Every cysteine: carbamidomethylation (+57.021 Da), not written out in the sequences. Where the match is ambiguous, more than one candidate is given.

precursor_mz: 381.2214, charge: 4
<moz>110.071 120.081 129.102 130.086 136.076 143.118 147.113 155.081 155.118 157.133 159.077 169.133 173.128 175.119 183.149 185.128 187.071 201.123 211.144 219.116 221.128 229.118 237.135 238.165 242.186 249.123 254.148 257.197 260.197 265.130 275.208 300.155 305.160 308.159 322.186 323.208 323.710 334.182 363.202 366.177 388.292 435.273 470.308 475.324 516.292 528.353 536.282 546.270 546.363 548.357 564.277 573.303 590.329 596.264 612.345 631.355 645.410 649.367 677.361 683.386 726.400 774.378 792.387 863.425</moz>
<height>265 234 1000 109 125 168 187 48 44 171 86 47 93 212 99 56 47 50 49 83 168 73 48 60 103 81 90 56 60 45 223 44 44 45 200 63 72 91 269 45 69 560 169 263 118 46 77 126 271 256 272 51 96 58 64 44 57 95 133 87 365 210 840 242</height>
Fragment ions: y1 +K = 147.113, y2 +K = 275.208, y3 +L = 388.292, y4 +S = 475.324, y4^2 = 238.165, y5 +A = 546.363, b5 = 564.277, b6 +L = 677.361, b7 +D = 792.387, b8 +A = 863.425, y1-H2O = 129.102, y1-NH3 = 130.086, y2-H2O = 257.197, y5-H2O = 528.353, b5-H2O = 546.270, b7-H2O = 774.378, a2 = 169.133, a5 = 536.282, a6 = 649.367, internal-LDA = 300.155, immonium H = 110.071
Assignment: PVHTELDALASLKK, firm
PTMs: none
Molecular formula: C68H116N18O21
Monoisotopic mass: 1520.8562 Da
Mass error: +0.2 ppm
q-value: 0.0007

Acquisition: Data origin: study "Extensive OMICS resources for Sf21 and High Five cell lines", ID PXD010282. Species in the dataset: Spodoptera frugiperda and Trichoplusia ni. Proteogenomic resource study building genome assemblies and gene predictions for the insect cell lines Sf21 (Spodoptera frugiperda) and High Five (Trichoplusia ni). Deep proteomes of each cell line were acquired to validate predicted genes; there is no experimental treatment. Experimental condition: strain: Sf21; material: cells; extract: tryptic peptides, high pH reversed-phase prefractionated; method: MaxQuant Andromeda peak list, HCD FTMS. Protein digestion was performed with trypsin. Peaks come from MaxQuant's processed lists, in which most multiply charged fragments are given as 1+.